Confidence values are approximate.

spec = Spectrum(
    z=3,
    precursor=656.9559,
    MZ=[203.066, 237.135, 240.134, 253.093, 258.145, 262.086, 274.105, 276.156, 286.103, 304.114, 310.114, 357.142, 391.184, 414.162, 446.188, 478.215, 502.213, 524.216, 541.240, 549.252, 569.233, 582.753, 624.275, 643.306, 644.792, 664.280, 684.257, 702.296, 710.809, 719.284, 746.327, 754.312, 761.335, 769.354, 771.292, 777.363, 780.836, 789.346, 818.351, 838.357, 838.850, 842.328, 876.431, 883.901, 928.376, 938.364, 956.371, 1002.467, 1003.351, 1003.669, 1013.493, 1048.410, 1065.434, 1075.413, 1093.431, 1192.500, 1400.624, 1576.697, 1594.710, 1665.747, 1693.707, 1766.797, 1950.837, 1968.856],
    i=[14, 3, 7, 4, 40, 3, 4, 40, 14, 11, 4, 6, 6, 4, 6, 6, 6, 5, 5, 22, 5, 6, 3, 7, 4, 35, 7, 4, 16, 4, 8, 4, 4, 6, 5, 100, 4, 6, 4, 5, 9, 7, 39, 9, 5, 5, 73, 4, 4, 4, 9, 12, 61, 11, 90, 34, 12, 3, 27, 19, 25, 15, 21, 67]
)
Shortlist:
#1 SDTAGHDSANHVIDASDEK	confident, 99%
Chemical formula: C78H121N25O35; Calculated monoisotopic mass: 1967.8457 Da; Bond coverage: 16 of 18; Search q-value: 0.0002; Source protein: Kelch repeat-containing protein 1 (KEL1, P38853); Residues: 727-745; Protein's organism: Saccharomyces cerevisiae; Order not shown by the fragments: S1-D2, E18-K19
Peak labels:
mz,ion
203.066,b2
237.135,int HV
253.093,int HD
258.145,y2-H2O
274.105,int DSA
276.156,y2
286.103,b3-H2O
304.114,b3
310.114,int GHD
357.142,b4-H2O
391.184,y3
414.162,b5-H2O
478.215,y4
541.240,a6
549.252,y5
569.233,b6
643.306,y12++
664.280,y6
684.257,b7
702.296,b14-NH3++
710.809,b14++
746.327,b15++
769.354,y14++
771.292,b8
777.363,y7
780.836,b16-H2O++
789.346,y15-NH3++
838.357,b17-H2O++
838.850,b17-NH3++
842.328,b9
876.431,y8
883.901,y17++
928.376,a10
938.364,b10-H2O
956.371,b10
1013.493,y9
1065.434,a11
1075.413,b11-H2O
1093.431,b11
1192.500,b12
1400.624,y13
1576.697,y15-H2O
1594.710,y15
1665.747,y16
1693.707,b17
1766.797,y17
1968.856,p

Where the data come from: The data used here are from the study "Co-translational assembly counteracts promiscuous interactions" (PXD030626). Species of origin: Saccharomyces cerevisiae. Sample details: material: affinity pull-down eluate. Digestion protease: trypsin. Acquisition instrument: Orbitrap Fusion Lumos. The peak lists were processed by MaxQuant, which moves fragments of known charge to their 1+ m/z.